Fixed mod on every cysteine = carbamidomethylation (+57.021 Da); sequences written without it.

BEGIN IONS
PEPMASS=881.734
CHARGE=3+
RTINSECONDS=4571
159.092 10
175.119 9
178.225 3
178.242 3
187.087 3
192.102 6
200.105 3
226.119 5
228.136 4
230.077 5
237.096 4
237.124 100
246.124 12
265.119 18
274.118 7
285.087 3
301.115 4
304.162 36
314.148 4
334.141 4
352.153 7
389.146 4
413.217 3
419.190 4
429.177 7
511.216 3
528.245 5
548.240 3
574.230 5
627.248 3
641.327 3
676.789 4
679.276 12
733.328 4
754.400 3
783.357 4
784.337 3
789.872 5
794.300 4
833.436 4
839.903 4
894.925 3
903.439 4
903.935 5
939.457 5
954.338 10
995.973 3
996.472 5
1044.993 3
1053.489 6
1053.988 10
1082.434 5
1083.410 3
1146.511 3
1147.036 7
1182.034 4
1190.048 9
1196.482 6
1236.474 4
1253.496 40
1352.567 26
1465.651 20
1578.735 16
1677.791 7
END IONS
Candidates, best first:
* TYSWDNAQVLLVGNKCDMEDER (very high)
Modifications: only the fixed ones; Elemental formula: C111H171N31O40S2; Share of listed intensity explained: 85%; From protein: Ras-related protein Rab-3A (Rab3a, P63011); Position in protein: 122-143; Species: Mus musculus; Stretches of unproven order: T1-Y2, N6-A7
Fragment assignments: 175.119: y1 | 304.162: y2 | 419.190: y3 | 548.240: y4 | 679.276: y5 | 794.300: y6 | 954.338: y7 | 1082.434: y8 | 1196.482: y9 | 1253.496: y10 | 627.248: y10++ | 1352.567: y11 | 676.789: y11++ | 1465.651: y12 | 733.328: y12++ | 1578.735: y13 | 789.872: y13++ | 1677.791: y14 | 903.439: y15++ | 995.973: y17++ | 1053.489: y18++ | 1146.511: y19++ | 1190.048: y20++ | 265.119: b2 | 352.153: b3 | 389.146: y6-NH3++ | 1236.474: y10-NH3 | 894.925: y15-NH3++ | 1044.993: y18-NH3++ | 334.141: b3-H2O | 237.124: a2 | 200.105: int AQ | 228.136: int QV | 230.077: int DN | 246.124: int SW-CO | 274.118: int SW | 301.115: int DNA | 314.148: int NAQ | 413.217: int NAQV | 429.177: int DNAQ | 159.092: Imm-W | 903.935: y15++ iso1 | 996.472: y17++ iso1 | 1053.988: y18++ iso1

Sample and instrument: Taxonomy: Mus musculus. The proteins underwent trypsin digestion. Data were collected with HCD fragmentation on Orbitrap Fusion Lumos.